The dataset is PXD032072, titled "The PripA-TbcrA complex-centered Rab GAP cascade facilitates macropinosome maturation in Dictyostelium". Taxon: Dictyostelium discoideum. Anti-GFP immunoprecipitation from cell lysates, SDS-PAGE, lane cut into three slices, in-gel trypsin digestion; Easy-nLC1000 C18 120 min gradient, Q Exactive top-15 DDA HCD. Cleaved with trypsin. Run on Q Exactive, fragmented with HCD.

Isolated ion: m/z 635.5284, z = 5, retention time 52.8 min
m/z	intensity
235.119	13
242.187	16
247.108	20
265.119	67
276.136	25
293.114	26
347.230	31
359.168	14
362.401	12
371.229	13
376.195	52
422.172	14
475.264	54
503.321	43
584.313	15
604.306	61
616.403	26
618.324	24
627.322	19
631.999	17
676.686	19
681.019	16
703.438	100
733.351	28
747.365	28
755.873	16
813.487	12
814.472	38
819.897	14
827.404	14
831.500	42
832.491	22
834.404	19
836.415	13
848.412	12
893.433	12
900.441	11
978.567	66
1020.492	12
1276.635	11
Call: unassigned